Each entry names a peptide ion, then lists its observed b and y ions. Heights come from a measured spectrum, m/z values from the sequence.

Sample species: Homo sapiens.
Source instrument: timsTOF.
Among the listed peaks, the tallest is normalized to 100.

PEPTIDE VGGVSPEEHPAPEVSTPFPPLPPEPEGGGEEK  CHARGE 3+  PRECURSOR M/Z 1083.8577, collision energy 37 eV
- [576.262, 49%] y6
- [626.314, 71%] b7
- [716.851, 100%] y14(2+)
- [790.386, 45%] y15(2+)
- [802.358, 54%] y8
- [838.912, 57%] y16(2+)
- [892.416, 80%] b9
- [909.439, 73%] b18(2+)
- [1006.492, 38%] b20(2+)
- [1063.034, 72%] b21(2+)
- [1125.506, 50%] y11
- [1224.608, 36%] b24(2+)
- [1579.764, 29%] y15

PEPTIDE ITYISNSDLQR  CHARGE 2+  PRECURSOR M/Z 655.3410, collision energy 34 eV
- [215.139, 16%] b2
- [303.178, 19%] y2
- [378.202, 17%] b3
- [416.262, 24%] y3
- [491.286, 22%] b4
- [531.289, 10%] y4
- [578.318, 25%] b5
- [618.321, 16%] y5
- [732.363, 16%] y6
- [779.393, 8%] b7
- [819.396, 100%] y7
- [894.420, 8%] b8
- [932.480, 49%] y8
- [1095.543, 20%] y9
- [1196.591, 8%] y10

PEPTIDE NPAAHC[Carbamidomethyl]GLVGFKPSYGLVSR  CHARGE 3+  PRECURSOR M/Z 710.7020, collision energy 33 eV
- [283.140, 58%] b3
- [354.177, 25%] b4
- [439.740, 55%] y8(2+)
- [489.235, 53%] b10(2+)
- [491.236, 54%] b5
- [503.788, 80%] y9(2+)
- [531.325, 37%] y5
- [562.769, 50%] b11(2+)
- [626.816, 77%] b12(2+)
- [694.388, 49%] y6
- [708.288, 29%] b7
- [740.420, 36%] y14(2+)
- [781.420, 43%] y7
- [820.435, 46%] y15(2+)
- [821.372, 16%] b8
- [878.473, 100%] y8
- [885.443, 25%] b17(2+)
- [888.964, 34%] y16(2+)
- [920.441, 37%] b9
- [924.483, 51%] y17(2+)
- [960.001, 70%] y18(2+)
- [977.462, 57%] b10
- [978.493, 46%] b19(2+)
- [1006.568, 30%] y9
- [1124.531, 29%] b11
- [1252.625, 22%] b12
- [1309.726, 35%] y12
- [1479.832, 26%] y14

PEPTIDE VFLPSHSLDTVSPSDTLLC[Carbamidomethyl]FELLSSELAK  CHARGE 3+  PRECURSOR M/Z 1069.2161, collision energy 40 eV
- [218.150, 48%] y2
- [247.144, 15%] b2
- [360.228, 42%] b3
- [460.277, 53%] y4
- [547.309, 64%] y5
- [598.819, 43%] b11(2+)
- [634.341, 43%] y6
- [642.335, 100%] b12(2+)
- [648.829, 16%] y11(2+)
- [690.862, 47%] b13(2+)
- [705.371, 20%] y12(2+)
- [734.378, 62%] b14(2+)
- [747.425, 44%] y7
- [842.415, 48%] b16(2+)
- [860.509, 18%] y8
- [881.488, 17%] b8
- [955.499, 34%] b18(2+)
- [961.993, 59%] y17(2+)
- [989.551, 27%] y9
- [996.515, 18%] b9
- [1005.509, 22%] y18(2+)
- [1035.514, 23%] b19(2+)
- [1109.048, 38%] b20(2+)
- [1136.620, 22%] y10
- [1173.570, 46%] b21(2+)
- [1196.631, 20%] b11
- [1283.663, 30%] b12
- [1286.654, 26%] b23(2+)
- [1296.650, 73%] y11
- [1330.170, 36%] b24(2+)
- [1331.668, 22%] y24(2+)
- [1409.734, 17%] y12
- [1423.710, 51%] y26(2+)
- [1494.749, 20%] b27(2+)
- [1522.819, 42%] y13

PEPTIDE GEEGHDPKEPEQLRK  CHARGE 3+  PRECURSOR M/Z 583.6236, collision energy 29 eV
- [303.214, 14%] y2
- [373.135, 20%] b4
- [385.730, 33%] y6(2+)
- [416.298, 24%] y3
- [425.688, 26%] b8(2+)
- [450.251, 31%] y7(2+)
- [490.209, 17%] b9(2+)
- [510.194, 21%] b5
- [514.298, 6%] y8(2+)
- [538.736, 17%] b10(2+)
- [544.357, 32%] y4
- [562.825, 59%] y9(2+)
- [603.257, 14%] b11(2+)
- [620.338, 9%] y10(2+)
- [625.221, 100%] b6
- [673.399, 7%] y5
- [688.868, 18%] y11(2+)
- [717.378, 41%] y12(2+)
- [722.274, 9%] b7
- [770.452, 34%] y6
- [781.900, 19%] y13(2+)
- [801.879, 16%] b14(2+)
- [846.421, 10%] y14(2+)
- [850.369, 18%] b8
- [899.495, 20%] y7
- [979.412, 20%] b9
- [1027.589, 8%] y8
- [1124.642, 5%] y9